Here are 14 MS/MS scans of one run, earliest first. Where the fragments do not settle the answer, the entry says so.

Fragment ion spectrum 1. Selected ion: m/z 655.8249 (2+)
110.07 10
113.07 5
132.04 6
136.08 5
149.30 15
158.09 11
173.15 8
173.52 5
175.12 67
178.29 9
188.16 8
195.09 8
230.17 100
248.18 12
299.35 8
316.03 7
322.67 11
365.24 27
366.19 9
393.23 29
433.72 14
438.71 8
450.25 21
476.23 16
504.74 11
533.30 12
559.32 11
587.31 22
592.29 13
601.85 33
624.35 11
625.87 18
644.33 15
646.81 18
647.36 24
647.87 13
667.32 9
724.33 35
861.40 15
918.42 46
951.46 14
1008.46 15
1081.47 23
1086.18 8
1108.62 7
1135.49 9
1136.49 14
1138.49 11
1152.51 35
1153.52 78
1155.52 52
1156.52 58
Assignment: [TMT6plex]-YGHGSYGGQR
Reliability: 0.99
Calculated mass: 1309.6366 Da
Explained intensity: 47%
Termini: one end was not made by the enzyme
Annotated peaks:
110.07 → imm(H)
136.08 → imm(Y)
158.09 → y_1-NH3
175.12 → y_1
230.17 → cleaved tag
365.24 → a_1
366.19 → b_5++
393.23 → b_1
438.71 → b_6-H2O++
450.25 → b_2
476.23 → b_7++
504.74 → b_8++
559.32 → a_3
587.31 → b_3
644.33 → b_4
667.32 → y_6
724.33 → y_7
861.40 → y_8
918.42 → y_9
951.46 → b_7
1008.46 → b_8

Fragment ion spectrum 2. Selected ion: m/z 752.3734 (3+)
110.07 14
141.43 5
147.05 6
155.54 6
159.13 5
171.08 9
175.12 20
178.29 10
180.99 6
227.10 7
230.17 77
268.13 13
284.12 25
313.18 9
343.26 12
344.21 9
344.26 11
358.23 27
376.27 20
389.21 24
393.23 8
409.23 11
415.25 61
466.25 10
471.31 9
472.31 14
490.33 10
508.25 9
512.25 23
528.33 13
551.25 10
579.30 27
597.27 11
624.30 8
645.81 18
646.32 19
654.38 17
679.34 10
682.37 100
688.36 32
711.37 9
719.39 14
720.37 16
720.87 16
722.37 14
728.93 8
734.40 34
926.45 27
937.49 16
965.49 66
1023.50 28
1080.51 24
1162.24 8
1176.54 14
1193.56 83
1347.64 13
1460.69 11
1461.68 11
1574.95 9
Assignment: [TMT6plex]-QGPP[Oxidation]GP[Oxidation]P[Oxidation]GPP[Oxidation]GPP[Oxidation]SFP[Oxidation]GPHR
Reliability: 0.70
Runners-up: anything else (0.30)
Annotated peaks:
110.07 → imm(H)
171.08 → P[Oxidation]G internal
175.12 → y_1
227.10 → P[Oxidation]P[Oxidation] internal
230.17 → cleaved tag
268.13 → GPP[Oxidation] internal
284.12 → P[Oxidation]GP[Oxidation] internal
358.23 → b_1
409.23 → y_3
415.25 → b_2
466.25 → y_4
512.25 → y_9++
551.25 → PP[Oxidation]GP[Oxidation]P[Oxidation]G internal
579.30 → y_5
645.81 → y_12++
682.37 → b_5
926.45 → y_8
937.49 → a_8
965.49 → b_8
1023.50 → y_9
1080.51 → y_10
1176.54 → y_11-NH3
1193.56 → y_11
1347.64 → y_13
1460.69 → y_14
1461.68 → y_14 isotope

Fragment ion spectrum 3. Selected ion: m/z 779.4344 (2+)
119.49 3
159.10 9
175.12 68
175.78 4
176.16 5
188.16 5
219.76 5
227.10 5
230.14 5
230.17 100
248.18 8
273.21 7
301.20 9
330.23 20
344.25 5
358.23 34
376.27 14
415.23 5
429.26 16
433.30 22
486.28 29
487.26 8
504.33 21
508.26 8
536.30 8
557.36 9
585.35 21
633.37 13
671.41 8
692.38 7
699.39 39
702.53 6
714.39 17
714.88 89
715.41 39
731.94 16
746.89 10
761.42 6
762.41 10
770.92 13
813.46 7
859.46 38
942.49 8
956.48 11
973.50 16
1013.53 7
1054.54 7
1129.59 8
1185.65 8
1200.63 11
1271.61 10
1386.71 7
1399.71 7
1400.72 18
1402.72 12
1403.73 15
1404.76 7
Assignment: [TMT6plex]-QAGVNPEEAGK[TMT6plex]
Reliability: 0.99
Calculated mass: 1556.8564 Da
Explained intensity: 50%
Source protein: GPI-anchor transamidase component GPAA1 (Gpaa1, Q9WTK3)
Protein positions: 398-408
Termini: one end was not made by the enzyme
Annotated peaks:
230.17 → cleaved tag
330.23 → a_1
358.23 → b_1
376.27 → y_1
429.26 → b_2
433.30 → y_2
486.28 → b_3
487.26 → y_7++
504.33 → y_3
557.36 → a_4
585.35 → b_4
633.37 → y_4
699.39 → b_5
762.41 → y_5
770.92 → precursor-NH3++
859.46 → y_6
956.48 → y_7-NH3
973.50 → y_7
1054.54 → b_8
1129.59 → y_9
1200.63 → y_10

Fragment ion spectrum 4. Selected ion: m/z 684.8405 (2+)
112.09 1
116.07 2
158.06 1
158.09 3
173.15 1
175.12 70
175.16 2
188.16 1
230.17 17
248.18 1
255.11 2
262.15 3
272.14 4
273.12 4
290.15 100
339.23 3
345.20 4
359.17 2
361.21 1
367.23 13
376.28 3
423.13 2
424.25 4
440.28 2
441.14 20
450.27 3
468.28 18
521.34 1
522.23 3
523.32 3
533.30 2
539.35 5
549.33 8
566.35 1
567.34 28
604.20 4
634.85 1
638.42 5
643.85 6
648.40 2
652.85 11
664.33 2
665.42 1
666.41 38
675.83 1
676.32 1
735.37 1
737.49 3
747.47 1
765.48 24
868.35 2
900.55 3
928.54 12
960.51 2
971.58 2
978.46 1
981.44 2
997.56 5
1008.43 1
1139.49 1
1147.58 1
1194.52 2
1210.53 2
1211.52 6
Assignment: [TMT6plex]-HTVVVYC[Trioxidation]DR
Reliability: 0.90
Calculated mass: 1367.6706 Da
Explained intensity: 82%
Annotated peaks:
112.09 → imm(R-NH3)
158.09 → y_1-NH3
175.12 → y_1
230.17 → cleaved tag
272.14 → y_2-H2O
273.12 → y_2-NH3
290.15 → y_2
339.23 → a_1
367.23 → b_1
423.13 → y_3-H2O
440.28 → a_2
441.14 → y_3
450.27 → b_2-H2O
468.28 → b_2
539.35 → a_3
549.33 → b_3-H2O
567.34 → b_3
604.20 → y_4
638.42 → a_4
648.40 → b_4-H2O
666.41 → b_4
675.83 → precursor-H2O++
676.32 → precursor-NH3++
737.49 → a_5
747.47 → b_5-H2O
765.48 → b_5
900.55 → a_6
928.54 → b_6

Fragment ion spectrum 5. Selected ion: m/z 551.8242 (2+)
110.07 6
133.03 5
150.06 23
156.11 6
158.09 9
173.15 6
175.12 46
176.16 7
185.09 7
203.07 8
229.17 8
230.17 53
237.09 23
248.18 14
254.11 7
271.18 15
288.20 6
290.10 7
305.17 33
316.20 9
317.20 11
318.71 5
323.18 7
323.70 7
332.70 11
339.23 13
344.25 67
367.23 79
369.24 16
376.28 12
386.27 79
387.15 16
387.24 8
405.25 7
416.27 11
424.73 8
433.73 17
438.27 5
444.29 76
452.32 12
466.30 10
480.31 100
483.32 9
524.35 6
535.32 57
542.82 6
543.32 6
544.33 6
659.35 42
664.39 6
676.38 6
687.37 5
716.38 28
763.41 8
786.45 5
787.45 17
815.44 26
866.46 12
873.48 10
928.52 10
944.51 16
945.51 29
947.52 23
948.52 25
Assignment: [TMT6plex]-SVQDGVLR
Reliability: 0.99
Calculated mass: 1101.6345 Da
Explained intensity: 30%
Termini: one end was not made by the enzyme
Annotated peaks:
158.09 → y_1-NH3
175.12 → y_1
230.17 → cleaved tag
271.18 → y_2-NH3
288.20 → y_2
317.20 → b_1
416.27 → b_2
444.29 → y_4
542.82 → precursor-H2O++
543.32 → precursor-NH3++
544.33 → b_3
659.35 → b_4
687.37 → y_6
716.38 → b_5
786.45 → y_7
787.45 → a_6
815.44 → b_6

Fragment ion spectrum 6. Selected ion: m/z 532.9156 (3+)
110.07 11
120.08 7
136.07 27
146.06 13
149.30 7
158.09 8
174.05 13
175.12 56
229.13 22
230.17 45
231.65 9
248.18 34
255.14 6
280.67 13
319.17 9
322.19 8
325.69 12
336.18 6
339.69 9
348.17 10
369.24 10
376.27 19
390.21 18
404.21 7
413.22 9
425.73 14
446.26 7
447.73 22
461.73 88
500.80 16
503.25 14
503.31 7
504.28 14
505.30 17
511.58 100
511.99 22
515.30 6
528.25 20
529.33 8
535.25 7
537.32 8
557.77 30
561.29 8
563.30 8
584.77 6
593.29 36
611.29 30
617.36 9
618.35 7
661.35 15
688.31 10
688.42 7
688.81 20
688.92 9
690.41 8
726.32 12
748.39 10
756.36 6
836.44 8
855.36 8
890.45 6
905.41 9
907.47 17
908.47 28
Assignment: [TMT6plex]-RYEEDM[Oxidation]YW[Trp->Kynurenin]R
Reliability: 0.90
Calculated mass: 1595.7241 Da
Explained intensity: 42%
Annotated peaks:
136.07 → imm(Y)
158.09 → y_1-NH3
175.12 → y_1
230.17 → cleaved tag
339.69 → b_3++
348.17 → y_2-NH3
404.21 → b_4++
461.73 → b_5++
511.58 → precursor-CH4SO+++
528.25 → y_3
535.25 → b_6++
611.29 → y_4-CH4SO
661.35 → b_3-NH3
726.32 → y_5-CH4SO
855.36 → y_6-CH4SO
905.41 → b_5-NH3

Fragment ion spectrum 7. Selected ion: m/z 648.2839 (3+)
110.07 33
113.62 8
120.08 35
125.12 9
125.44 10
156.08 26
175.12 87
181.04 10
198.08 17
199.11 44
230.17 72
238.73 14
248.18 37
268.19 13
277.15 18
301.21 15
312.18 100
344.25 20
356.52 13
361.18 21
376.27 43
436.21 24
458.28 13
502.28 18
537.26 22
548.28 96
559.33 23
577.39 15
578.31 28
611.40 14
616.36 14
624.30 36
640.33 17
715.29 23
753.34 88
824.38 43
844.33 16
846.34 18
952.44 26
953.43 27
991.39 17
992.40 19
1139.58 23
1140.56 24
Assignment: [TMT6plex]-FC[Carbamidomethyl]SEAQFEC[Carbamidomethyl]QN[Deamidated]HR
Reliability: 0.90
Runners-up: [TMT6plex]-FC[Carbamidomethyl]SEAQFEC[Carbamidomethyl]Q[Deamidated]NHR (0.05)
Same sequence; the site is what is uncertain.
Calculated mass: 1941.8301 Da
Explained intensity: 48%
Annotated peaks (best match):
110.07 → imm(H)
120.08 → imm(F)
175.12 → y_1
230.17 → cleaved tag
312.18 → y_2
537.26 → b_2
624.30 → b_3
715.29 → y_5
753.34 → b_4
824.38 → b_5
844.33 → y_6
952.44 → b_6
991.39 → y_7
992.40 → y_7 isotope

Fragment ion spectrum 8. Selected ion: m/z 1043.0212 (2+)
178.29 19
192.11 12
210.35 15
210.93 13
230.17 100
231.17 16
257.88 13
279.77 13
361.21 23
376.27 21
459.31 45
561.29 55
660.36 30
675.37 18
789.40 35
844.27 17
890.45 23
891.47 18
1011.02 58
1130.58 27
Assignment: [TMT6plex]-MAEVETPTGAETDM[Oxidation]K[TMT6plex] as its M+1 isotope
Reliability: 0.80
Runners-up: [TMT6plex]-MAEVETP[Oxidation]TGAETDMK[TMT6plex] as its M+1 isotope (0.10)
Same sequence; the site is what is uncertain.
Source protein: Transmembrane protein 222 (Tmem222, Q8BVA2)
Protein positions: 21-35
Annotated peaks (best match):
230.17 → cleaved tag
361.21 → b_1
376.27 → y_1
459.31 → y_2-CH4SO
561.29 → b_3
660.36 → b_4
789.40 → b_5
890.45 → b_6

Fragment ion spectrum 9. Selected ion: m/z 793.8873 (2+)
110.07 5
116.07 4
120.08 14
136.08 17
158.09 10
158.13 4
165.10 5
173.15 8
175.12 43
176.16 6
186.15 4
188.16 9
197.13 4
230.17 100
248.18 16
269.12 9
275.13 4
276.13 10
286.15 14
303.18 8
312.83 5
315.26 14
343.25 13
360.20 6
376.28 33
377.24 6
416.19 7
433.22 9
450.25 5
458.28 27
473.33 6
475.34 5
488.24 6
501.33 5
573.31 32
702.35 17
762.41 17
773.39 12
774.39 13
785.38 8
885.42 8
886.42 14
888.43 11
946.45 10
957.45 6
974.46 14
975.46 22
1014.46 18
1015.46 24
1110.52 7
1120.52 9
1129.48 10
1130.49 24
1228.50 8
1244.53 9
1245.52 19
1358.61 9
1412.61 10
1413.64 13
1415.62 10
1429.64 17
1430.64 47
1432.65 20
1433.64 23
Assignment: [TMT6plex]-IDDEANSYFQR
Reliability: 0.99
Calculated mass: 1585.7575 Da
Explained intensity: 42%
Termini: one end was not made by the enzyme
Annotated peaks:
120.08 → imm(F)
136.08 → imm(Y)
158.09 → y_1-NH3
175.12 → y_1
230.17 → cleaved tag
286.15 → y_2-NH3
303.18 → y_2
315.26 → a_1
343.25 → b_1
433.22 → y_3-NH3
458.28 → b_2
573.31 → b_3
702.35 → b_4
773.39 → b_5
885.42 → y_7
974.46 → b_7
1014.46 → y_8
1129.48 → y_9

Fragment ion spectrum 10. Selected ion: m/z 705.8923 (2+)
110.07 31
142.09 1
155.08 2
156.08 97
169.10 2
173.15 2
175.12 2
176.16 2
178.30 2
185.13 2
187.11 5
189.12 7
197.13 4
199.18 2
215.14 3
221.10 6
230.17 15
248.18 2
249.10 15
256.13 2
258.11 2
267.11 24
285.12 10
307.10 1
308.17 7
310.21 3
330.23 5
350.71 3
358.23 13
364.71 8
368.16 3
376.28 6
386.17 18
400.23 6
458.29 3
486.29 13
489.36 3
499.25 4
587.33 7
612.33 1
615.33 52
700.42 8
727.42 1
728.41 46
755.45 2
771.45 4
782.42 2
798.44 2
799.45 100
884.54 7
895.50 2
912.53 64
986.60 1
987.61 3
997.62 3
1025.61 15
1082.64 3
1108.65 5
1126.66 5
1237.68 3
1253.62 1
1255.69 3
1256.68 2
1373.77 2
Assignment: [TMT6plex]-QQEIALITEH
Reliability: 0.99
Calculated mass: 1409.7717 Da
Explained intensity: 84%
Source protein: Telomere-associated protein RIF1 (Rif1, Q6PR54)
Protein positions: 218-227
Termini: one end was not made by the enzyme
Annotated peaks:
110.07 → imm(H)
156.08 → y_1
185.13 → IA internal
197.13 → IT-H2O internal
215.14 → IT internal
230.17 → cleaved tag
258.11 → QE internal
267.11 → y_2-H2O
285.12 → y_2
330.23 → a_1
358.23 → b_1
368.16 → y_3-H2O
386.17 → y_3
458.29 → a_2
486.29 → b_2
499.25 → y_4
587.33 → a_3
612.33 → y_5
615.33 → b_3
700.42 → a_4
728.41 → b_4
771.45 → a_5
782.42 → b_5-NH3
799.45 → b_5
884.54 → a_6
895.50 → b_6-NH3
912.53 → b_6
997.62 → a_7
1025.61 → b_7
1108.65 → b_8-H2O
1126.66 → b_8

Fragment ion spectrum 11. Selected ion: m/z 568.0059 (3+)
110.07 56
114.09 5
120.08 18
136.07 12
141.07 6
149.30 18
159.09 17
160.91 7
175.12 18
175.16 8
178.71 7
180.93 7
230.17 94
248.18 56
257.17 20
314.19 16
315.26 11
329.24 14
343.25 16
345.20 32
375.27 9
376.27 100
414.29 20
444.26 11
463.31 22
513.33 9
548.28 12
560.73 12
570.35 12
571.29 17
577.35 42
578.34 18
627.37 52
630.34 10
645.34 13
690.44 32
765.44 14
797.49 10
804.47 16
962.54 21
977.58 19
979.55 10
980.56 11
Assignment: [TMT6plex]-IAYLNTGIGGHK[TMT6plex]
Reliability: 0.99
Calculated mass: 1700.9979 Da
Explained intensity: 58%
Termini: one end was not made by the enzyme
Annotated peaks:
110.07 → imm(H)
136.07 → imm(Y)
230.17 → cleaved tag
257.17 → y_2++
314.19 → y_4++
315.26 → a_1
343.25 → b_1
376.27 → y_1
414.29 → b_2
513.33 → y_2
570.35 → y_3
577.35 → b_3
627.37 → y_4
690.44 → b_4
797.49 → y_6
804.47 → b_5
962.54 → b_7

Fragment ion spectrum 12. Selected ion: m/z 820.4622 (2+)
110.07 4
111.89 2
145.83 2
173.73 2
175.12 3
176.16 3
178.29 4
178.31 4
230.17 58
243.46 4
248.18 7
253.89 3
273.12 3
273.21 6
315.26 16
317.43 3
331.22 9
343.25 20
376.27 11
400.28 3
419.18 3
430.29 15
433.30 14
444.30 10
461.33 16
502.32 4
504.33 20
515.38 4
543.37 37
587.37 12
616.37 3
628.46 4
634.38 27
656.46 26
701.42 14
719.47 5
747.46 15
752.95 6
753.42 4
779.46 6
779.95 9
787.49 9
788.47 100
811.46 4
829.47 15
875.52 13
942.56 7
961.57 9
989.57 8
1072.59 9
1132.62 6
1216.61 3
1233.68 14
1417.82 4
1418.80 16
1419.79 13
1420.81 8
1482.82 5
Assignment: [TMT6plex]-LTW[Trp->Kynurenin]LQNM[Oxidation]AGK[TMT6plex]
Reliability: 0.90
Calculated mass: 1638.9169 Da
Explained intensity: 59%
Annotated peaks:
230.17 → cleaved tag
315.26 → a_1
343.25 → b_1
376.27 → y_1
433.30 → y_2
444.30 → b_2
504.33 → y_3
587.37 → y_4-CH4SO
616.37 → b_3-H2O
634.38 → b_3
701.42 → y_5-CH4SO
719.47 → a_4
747.46 → b_4
788.47 → precursor-CH4SO++
811.46 → precursor-H2O++
829.47 → y_6-CH4SO
875.52 → b_5
942.56 → y_7-CH4SO
961.57 → a_6
989.57 → b_6
1233.68 → y_9-CH4SO

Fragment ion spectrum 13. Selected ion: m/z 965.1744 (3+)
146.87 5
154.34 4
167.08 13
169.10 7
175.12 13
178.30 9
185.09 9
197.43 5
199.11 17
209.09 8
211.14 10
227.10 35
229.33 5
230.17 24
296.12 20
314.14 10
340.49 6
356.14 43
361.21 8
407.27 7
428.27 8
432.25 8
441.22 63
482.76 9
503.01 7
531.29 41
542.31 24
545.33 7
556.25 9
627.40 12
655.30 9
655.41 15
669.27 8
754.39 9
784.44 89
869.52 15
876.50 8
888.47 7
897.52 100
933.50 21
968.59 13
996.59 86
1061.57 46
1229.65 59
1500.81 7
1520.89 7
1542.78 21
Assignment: [TMT6plex]-PTNLELVPEEPSEPAPPLVVDHER
Reliability: 0.99
Calculated mass: 2892.5072 Da
Explained intensity: 84%
Source protein: ATPase family, AAA domain containing 2B (Atad2b, E9Q166)
Protein positions: 1379-1402
Annotated peaks:
167.08 → PS-H2O internal
169.10 → PA internal
175.12 → y_1
185.09 → PS internal
199.11 → PE-CO internal
209.09 → PE-H2O internal
211.14 → PL internal
227.10 → PE internal
230.17 → cleaved tag
296.12 → EPS-H2O internal
314.14 → EPS internal
356.14 → PEE internal
428.27 → b_2
441.22 → y_3
482.76 → y_8++
531.29 → y_9++
542.31 → b_3
556.25 → y_4
669.27 → PEEPSE internal
754.39 → y_6
784.44 → b_5
869.52 → a_6
897.52 → b_6
968.59 → a_7
996.59 → b_7
1061.57 → y_9
1229.65 → y_11
1542.78 → y_14

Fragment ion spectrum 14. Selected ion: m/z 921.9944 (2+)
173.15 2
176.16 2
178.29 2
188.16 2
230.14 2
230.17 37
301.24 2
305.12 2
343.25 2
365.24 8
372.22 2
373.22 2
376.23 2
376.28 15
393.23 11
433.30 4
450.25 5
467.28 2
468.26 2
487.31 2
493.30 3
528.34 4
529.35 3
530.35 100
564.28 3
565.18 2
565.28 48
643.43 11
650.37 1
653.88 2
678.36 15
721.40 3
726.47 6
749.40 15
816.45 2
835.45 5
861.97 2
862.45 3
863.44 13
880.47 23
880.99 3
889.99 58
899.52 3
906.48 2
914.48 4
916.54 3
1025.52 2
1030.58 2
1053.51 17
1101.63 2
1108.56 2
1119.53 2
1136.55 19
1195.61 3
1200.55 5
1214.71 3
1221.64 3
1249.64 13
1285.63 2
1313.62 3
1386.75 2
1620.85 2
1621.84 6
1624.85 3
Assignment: [TMT6plex]-YGDLANW[Trp->Kynurenin]M[Oxidation]IPGK[TMT6plex]
Reliability: 0.90
Calculated mass: 1841.9752 Da
Explained intensity: 81%
Annotated peaks:
230.17 → cleaved tag
305.12 → NW[Trp->Kynurenin] internal
365.24 → a_1
376.28 → y_1
393.23 → b_1
433.30 → y_2
450.25 → b_2
530.35 → y_3
565.28 → b_3
643.43 → y_4
650.37 → a_4
678.36 → b_4
721.40 → a_5
726.47 → y_5-CH4SO
749.40 → b_5
835.45 → a_6
863.44 → b_6
889.99 → precursor-CH4SO++
916.54 → y_6-CH4SO
1025.52 → a_7
1030.58 → y_7-CH4SO
1053.51 → b_7
1101.63 → y_8-CH4SO
1136.55 → b_8-CH4SO
1200.55 → b_8
1214.71 → y_9-CH4SO
1249.64 → b_9-CH4SO
1285.63 → a_9
1313.62 → b_9
1386.75 → y_11-CH4SO

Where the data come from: Organisms in this study: Homo sapiens and Mus musculus. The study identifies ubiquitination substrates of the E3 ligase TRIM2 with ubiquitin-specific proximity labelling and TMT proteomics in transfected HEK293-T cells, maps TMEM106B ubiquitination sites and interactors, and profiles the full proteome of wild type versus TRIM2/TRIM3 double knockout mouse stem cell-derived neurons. Protein digestion was performed with trypsin. Tandem mass spectra were obtained by HCD.